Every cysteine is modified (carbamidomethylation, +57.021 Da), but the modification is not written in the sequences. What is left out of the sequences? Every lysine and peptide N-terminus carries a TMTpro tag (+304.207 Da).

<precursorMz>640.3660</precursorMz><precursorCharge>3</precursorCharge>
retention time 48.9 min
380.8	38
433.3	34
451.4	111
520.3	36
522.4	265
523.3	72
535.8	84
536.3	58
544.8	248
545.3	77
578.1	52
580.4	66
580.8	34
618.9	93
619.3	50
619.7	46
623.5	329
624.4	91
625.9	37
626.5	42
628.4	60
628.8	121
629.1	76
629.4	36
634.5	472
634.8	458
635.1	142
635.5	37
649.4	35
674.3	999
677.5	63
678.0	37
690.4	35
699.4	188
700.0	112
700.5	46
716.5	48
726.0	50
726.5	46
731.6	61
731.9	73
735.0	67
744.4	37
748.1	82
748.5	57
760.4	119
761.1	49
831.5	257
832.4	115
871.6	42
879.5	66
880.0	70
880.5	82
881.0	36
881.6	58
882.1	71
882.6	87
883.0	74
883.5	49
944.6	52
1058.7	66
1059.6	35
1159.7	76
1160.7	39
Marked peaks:
ion	m/z
y1	451.4
y2	522.4
y3	623.5
y4	760.4
y7++	544.8
b2	520.3
b4	716.5
b5	831.5
b6	944.6
b7	1058.7
b8	1159.7
b8++	580.4
y7-H2O++	535.8
b10++ or b4-NH3	699.4
p-H2O+++	634.5
y2 iso1	523.3
y3 iso1	624.4
b5 iso1	832.4
b7 iso1	1059.6
b8 iso1	1160.7
Candidate peptides: {"QSPVDINTHTAK": "99%"}
Modifications: only the fixed ones
Calculated monoisotopic mass: 1918.0769 Da
Bonds covered: 9 of 11
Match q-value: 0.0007
Source protein: Carbonic anhydrase (CA2, F6TQ14)
Position in protein: 28-39
Neutral mass: 1918.076 Da
Order taken from the database: Q1-S2, P3-V4

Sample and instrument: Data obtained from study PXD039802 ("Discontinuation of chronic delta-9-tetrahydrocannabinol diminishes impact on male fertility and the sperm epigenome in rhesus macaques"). The sample under study is from Macaca mulatta. Sample details: run type: fraction series; material: seminal fluid; mixed conditions: pre-THC, moderate THC, heavy THC and post-discontinuation samples plus pooled reference. Protease for the digest: trypsin. Acquisition was done on Orbitrap Fusion. Expect fragment mass errors of up to 0.5 m/z.